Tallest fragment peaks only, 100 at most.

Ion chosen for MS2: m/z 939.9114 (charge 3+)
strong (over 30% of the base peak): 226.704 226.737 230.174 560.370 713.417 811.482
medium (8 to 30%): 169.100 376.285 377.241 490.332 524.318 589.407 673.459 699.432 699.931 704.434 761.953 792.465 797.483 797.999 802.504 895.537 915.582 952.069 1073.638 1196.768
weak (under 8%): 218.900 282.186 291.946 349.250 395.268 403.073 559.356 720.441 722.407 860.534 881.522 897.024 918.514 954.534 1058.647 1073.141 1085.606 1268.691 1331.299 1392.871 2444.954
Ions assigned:
376.285	y1 +K(+229.16)
560.370	y3 +PS
673.459	y4 +I
802.504	y5 +E
915.582	y6 +L
1196.768	y9 +PAI
1392.871	y11 +PV
377.241	b1 +(+229.16)-F
490.332	b2 +L
589.407	b3 +V
704.434	b4 +D
954.534	b6 +SY
713.417	b8 2+ +NK(+229.16)
761.953	b9 2+ +P
811.482	b10 2+ +V
895.537	b12 2+ +PA
952.069	b13 2+ +I
1073.141	b15 2+ +LE
349.250	a1
169.100	internal PA
282.186	internal PAI
395.268	internal PAIL
524.318	internal PAILE
722.407	internal SYNK(+229.16)
230.174	intact tag
1073.638	b15 2+ 13C
Suggested sequence: (+229.16)-FLVDSYNK(+229.16)PVPAILEIPSK(+229.16) (high, 99%)
Calculated mass: 2816.6660 Da
Backbone bonds with an ion: 14 of 18
Protein match: V-type proton ATPase subunit F (VHA-F, Q9ZQX4)
Residues: 83-101
Taxon: Arabidopsis thaliana
Order taken from the database: S5-Y6, N7-K8, P11-A12, P17-S18

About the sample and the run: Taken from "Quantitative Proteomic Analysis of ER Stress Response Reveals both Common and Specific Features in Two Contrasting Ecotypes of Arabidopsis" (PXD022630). Sample source (organism): Arabidopsis thaliana. Sample details: material: whole seedlings. The enzyme used for digestion was trypsin. Spectra from Q Exactive, fragmentation method HCD.